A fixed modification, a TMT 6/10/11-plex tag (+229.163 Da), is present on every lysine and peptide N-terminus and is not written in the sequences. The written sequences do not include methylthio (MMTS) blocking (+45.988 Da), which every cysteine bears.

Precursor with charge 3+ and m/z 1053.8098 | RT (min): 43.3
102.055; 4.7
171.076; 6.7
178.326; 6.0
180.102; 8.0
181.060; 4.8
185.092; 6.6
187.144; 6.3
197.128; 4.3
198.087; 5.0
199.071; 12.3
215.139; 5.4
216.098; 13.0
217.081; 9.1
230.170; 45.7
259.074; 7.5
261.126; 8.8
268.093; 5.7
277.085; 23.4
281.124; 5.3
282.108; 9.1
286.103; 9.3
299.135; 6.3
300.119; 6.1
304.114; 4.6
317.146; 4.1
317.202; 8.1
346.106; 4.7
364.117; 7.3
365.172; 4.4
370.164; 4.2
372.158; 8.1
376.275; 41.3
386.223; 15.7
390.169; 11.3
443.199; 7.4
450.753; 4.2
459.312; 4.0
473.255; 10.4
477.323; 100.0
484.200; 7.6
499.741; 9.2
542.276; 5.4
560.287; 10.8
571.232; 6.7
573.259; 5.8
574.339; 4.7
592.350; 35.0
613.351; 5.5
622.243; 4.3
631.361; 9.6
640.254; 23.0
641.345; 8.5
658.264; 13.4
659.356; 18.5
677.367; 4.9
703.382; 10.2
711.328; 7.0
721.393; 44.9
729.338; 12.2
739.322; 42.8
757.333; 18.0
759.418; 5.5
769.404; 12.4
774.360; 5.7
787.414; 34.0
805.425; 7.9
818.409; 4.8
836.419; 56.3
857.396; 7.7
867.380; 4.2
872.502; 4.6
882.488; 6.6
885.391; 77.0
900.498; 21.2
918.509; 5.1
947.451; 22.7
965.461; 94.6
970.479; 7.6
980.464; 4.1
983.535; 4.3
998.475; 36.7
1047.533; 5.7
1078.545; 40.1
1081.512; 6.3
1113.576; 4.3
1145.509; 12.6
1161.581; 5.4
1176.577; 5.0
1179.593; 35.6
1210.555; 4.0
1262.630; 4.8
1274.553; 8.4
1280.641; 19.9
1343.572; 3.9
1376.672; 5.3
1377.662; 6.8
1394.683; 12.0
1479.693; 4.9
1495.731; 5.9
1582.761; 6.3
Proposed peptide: SS[Phospho]SSVQLM[Oxidation]ESSESTNTTIEDEDTK
How sure: 90%
Modifications: phosphorylation on S2 and oxidation on M8
Monoisotopic mass: 3158.4103 Da
Matched intensity: 86%
Bonds covered: 21 of 23
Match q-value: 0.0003
Protein: Isoform Alpha KAP of Calcium/calmodulin-dependent protein kinase type II subunit alpha (Camk2a, P11798-2)
Residues: 43-66
Measured neutral mass: 3158.408 Da
Order not shown by the fragments: S10-E12
Ion assignments: 102.055: imm E | 187.144: int TI-28 | 197.128: int TI-18 | 198.087: int TN-18 | 199.071: int ES-18 | 215.139: int TI | 216.098: int TN | 217.081: int ES | 230.170: tag ion | 259.074: int M[Oxidation]E-18 | 261.126: int LM[Oxidation] | 277.085: int M[Oxidation]E | 286.103: int ESS-18 | 299.135: int TNT-18 | 304.114: int ESS | 317.146: int TNT | 317.202: b1 | 346.106: int M[Oxidation]ES-18 | 364.117: int M[Oxidation]ES | 372.158: int LM[Oxidation]E-18 | 376.275: y1 | 386.223: b2-98 | 390.169: int LM[Oxidation]E | 459.312: y2-18 | 473.255: b3-98 | 477.323: y2 | 484.200: b2 | 560.287: b4-98 | 571.232: b3 | 574.339: y3-18 | 592.350: y3 | 640.254: b4-18 | 658.264: b4 | 659.356: b5-98 | 703.382: y4-18 | 721.393: y4 | 729.338: a5 | 739.322: b5-18 | 757.333: b5 | 787.414: b6-98 | 818.409: y5-18 | 836.419: y5 | 857.396: a6 | 867.380: b6-18 | 885.391: b6 | 900.498: b7-98 | 947.451: y6-18 | 965.461: y6 | 970.479: a7 | 980.464: b7-18 | 998.475: b7 | 1047.533: b8-98 | 1078.545: y7 | 1081.512: b8-64 | 1145.509: b8 | 1161.581: y8-18 | 1176.577: b9-98 | 1179.593: y8 | 1210.555: b9-64 | 1262.630: y9-18 | 1274.553: b9 | 1280.641: y9 | 1343.572: b10-18 | 1376.672: y10-18 | 1377.662: y10-17 | 1394.683: y10 | 1479.693: b12-98 | 1495.731: y11 | 1582.761: y12

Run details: The analysed material came from Mus musculus. Conditions of this sample: strain: C57BL/6J; material: quadriceps muscle; extract: TiO2 phosphopeptide enrichment (acetyl-lysine flow-through); sex: female; mixed groups: young, aged, aged + Corylin, pooled reference. Peptides were produced with trypsin as the protease. The data come from Orbitrap Fusion Lumos.